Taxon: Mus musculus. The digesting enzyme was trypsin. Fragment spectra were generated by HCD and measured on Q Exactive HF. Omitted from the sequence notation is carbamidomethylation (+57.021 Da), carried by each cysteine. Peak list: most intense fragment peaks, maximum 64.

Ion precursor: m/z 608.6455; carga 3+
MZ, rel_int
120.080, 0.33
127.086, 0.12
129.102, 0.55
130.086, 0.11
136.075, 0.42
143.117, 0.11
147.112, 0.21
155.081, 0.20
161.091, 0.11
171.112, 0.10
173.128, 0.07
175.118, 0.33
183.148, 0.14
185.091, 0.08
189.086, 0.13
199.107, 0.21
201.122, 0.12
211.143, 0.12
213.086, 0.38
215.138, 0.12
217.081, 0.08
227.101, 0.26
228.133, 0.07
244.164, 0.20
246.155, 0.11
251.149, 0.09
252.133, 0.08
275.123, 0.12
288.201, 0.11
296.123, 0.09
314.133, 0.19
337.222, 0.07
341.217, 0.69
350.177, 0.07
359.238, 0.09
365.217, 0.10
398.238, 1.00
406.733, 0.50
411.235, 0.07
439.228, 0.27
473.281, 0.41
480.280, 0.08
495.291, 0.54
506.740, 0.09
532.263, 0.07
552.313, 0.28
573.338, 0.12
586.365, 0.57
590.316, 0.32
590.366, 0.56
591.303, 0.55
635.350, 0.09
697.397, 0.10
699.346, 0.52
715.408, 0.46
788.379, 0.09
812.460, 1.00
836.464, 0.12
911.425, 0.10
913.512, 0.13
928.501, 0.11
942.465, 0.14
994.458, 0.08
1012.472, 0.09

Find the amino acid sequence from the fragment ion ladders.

The precursor at m/z 608.6455 with charge 3+ has a neutral mass of 1822.915 Da.

y-ion series, C-terminus onward, starting at 19.018 (water plus a proton):
y1 175.118: +156.100 = R
y2 246.155: +71.037 = A
y3 359.238: +113.083 = L/I
y4 473.281: +114.043 = N
y5 586.365: +113.084 = L/I
y6 715.408: +129.043 = E
y7 812.460: +97.052 = P
y8 913.512: +101.052 = T
Remaining mass between the last y ion and MH+: 910.41 = a stretch that the mass alone does not identify

b ions in order from the N-terminus, measured from a proton (1.007):
b2 189.086: +188.079 = possibly G + M, or S + T (order not shown)
b4 439.228: +250.142 = possibly H + L/I (order not shown)
b5 552.313: +113.085 = L/I
b6 699.346: +147.033 = M(+15.99)
b8 911.425: +212.079 = possibly D + P (order not shown)
b9 1012.472: +101.047 = T

So far the sequence reads <188.079><250.142>LM[Oxidation]<212.079>TPELNLAR, with masses in place of the unread parts. Leu and Ile weigh the same, so both are written L.

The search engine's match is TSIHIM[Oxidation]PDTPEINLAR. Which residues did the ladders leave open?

Gap 188.079 -> TS (188.080)
Gap 250.142 -> IH (250.143)
Gap 212.079 -> PD (212.080)
Total: 1822.925 Da calculated, 1822.915 Da from the precursor.

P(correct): 99%
Ions assigned: 175.12 = y1, 246.16 = y2, 359.24 = y3, 473.28 = y4, 586.37 = y5, 715.41 = y6, 812.46 = y7, 406.73 = y7(2+), 913.51 = y8, 189.09 = b2, 439.23 = b4, 552.31 = b5, 699.35 = b6, 350.18 = b6(2+), 911.43 = b8, 1012.47 = b9, 506.74 = b9(2+), 697.40 = y6-H2O, 635.35 = b6-CH4SO, 994.46 = b9-H2O, 161.09 = a2, 411.24 = a4, 296.12 = internal PDT-H2O, 314.13 = internal PDT, 341.22 = internal INL